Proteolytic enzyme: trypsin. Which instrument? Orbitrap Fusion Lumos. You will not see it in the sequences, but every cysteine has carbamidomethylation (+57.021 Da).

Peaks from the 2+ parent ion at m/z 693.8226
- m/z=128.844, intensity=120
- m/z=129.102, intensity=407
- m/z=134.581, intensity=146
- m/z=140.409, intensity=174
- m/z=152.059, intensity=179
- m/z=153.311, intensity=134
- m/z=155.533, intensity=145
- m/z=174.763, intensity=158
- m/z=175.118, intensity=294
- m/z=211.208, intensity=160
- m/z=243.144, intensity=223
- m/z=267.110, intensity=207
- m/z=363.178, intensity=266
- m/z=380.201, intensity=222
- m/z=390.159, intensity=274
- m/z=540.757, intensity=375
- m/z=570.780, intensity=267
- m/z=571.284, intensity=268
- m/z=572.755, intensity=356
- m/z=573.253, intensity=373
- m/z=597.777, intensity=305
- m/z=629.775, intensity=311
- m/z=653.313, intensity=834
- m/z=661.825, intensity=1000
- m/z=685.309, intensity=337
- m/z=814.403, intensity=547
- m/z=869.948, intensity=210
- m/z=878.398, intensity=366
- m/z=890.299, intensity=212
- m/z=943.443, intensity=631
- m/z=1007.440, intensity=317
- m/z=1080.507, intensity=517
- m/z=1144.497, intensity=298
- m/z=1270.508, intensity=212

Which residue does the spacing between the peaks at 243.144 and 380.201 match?
Delta = 137.057; match: histidine (H) (residue mass 137.059).

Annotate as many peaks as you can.
y(1) +R at 175.118; y(7) at 878.398; y(8) +E at 1007.440; y(9) +H at 1144.497; y(9)^2 at 572.755; y(10)^2 +N at 629.775; b(2) +KN at 243.144; b(3) +H at 380.201; y(7)-CH4SO at 814.403; y(8)-CH4SO at 943.443; y(9)-CH4SO at 1080.507; y(9)-CH4SO^2 at 540.757; y(10)-CH4SO^2 at 597.777; b(3)-NH3 at 363.178; precursor-CH4SO^2 at 661.825; precursor-NH3^2 at 685.309; y(9)^2+i at 573.253

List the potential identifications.
KNHEEEM(ox)NALR, probability 0.99